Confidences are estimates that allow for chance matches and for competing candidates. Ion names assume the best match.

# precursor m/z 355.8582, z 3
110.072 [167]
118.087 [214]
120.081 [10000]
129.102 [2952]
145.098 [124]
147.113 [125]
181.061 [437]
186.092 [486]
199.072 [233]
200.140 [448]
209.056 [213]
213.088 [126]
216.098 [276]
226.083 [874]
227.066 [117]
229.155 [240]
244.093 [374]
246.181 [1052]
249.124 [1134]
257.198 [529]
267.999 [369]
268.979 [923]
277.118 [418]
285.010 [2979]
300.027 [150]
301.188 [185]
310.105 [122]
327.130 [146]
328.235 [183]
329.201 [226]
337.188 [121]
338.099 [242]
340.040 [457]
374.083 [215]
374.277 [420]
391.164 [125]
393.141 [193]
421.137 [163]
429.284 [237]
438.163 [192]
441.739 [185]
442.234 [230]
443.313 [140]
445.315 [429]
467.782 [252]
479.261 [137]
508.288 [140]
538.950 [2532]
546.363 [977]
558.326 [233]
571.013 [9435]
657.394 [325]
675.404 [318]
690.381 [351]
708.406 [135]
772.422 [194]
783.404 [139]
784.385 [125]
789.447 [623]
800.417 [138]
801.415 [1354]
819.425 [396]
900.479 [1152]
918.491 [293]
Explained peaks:
m/z 118.087: y1 +V
m/z 246.181: y2 +K
m/z 374.277: y3 +K
m/z 445.315: y4 +A
m/z 546.363: y5 +T
m/z 675.404: y6 +E
m/z 789.447: y7 +N
m/z 918.491: y8 +E
m/z 277.118: b2 +FE
m/z 391.164: b3 +N
m/z 229.155: y2-17
m/z 657.394: y6-18
m/z 329.201: y6-18(2+)
m/z 772.422: y7-17
m/z 900.479: y8-18
m/z 249.124: a2
m/z 301.188: int TAK
m/z 328.235: int AKK
m/z 429.284: int TAKK
m/z 120.081: imm(F)
Putative IDs:
1. FENETAKKV 99%
Precursor error: +2.4 ppm | Intensity explained: 39% | Bond coverage: 8 of 8 | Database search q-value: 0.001 | Species: Homo sapiens | Observed mass: 1064.553 Da

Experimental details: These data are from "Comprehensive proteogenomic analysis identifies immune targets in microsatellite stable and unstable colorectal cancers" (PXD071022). Sample origin: Homo sapiens. Experimental condition: material: primary tumor tissue (large intestine); clinical group: mucinous adenocarcinoma; extract: HLA class I peptides (W6/32 immunoprecipitation). No digest: the peptides were measured without adding a protease. These spectra were measured on Orbitrap Ascend.